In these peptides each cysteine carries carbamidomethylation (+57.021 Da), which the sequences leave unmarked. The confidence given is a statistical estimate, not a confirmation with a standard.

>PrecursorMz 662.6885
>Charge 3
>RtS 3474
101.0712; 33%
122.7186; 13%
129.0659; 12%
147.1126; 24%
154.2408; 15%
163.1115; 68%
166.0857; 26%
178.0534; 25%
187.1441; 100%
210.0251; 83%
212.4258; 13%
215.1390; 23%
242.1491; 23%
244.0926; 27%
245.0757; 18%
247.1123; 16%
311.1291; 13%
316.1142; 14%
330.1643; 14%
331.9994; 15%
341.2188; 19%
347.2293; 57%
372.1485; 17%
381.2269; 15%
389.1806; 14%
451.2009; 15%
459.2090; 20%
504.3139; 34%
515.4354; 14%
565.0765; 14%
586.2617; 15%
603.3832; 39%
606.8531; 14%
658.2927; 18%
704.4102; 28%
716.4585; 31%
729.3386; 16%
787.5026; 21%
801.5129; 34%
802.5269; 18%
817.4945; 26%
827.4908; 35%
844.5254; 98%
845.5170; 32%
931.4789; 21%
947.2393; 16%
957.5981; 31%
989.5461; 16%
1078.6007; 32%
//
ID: TLDEAQAGDQLGALVR(+0.98)SIK
Reliability: very likely, 90%
Runners-up: none
PTMs: citrullination on R16; Precursor error: +0.4 ppm; Intensity explained: 54%; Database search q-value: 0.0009; Measured neutral mass: 1985.044 Da; Order not shown by the fragments: T1-L2, A5-Q6, G8-Q10, S17-I18
Identified fragments: 101.0712: imm Q; 129.0659: internal AG; 147.1126: y1; 187.1441: a2; 215.1390: b2; 242.1491: internal QL; 244.0926: internal DQ; 245.0757: internal DE; 316.1142: internal DEA; 330.1643: b3; 341.2188: internal GALV; 347.2293: y3; 372.1485: internal QAGD; 459.2090: b4; 504.3139: y4; 603.3832: y5; 658.2927: b6; 716.4585: y6; 729.3386: b7; 787.5026: y7; 827.4908: y8-NH3; 844.5254: y8; 957.5981: y9

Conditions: Digestion protease: trypsin. MS2 spectra: HCD, acquired on Q Exactive.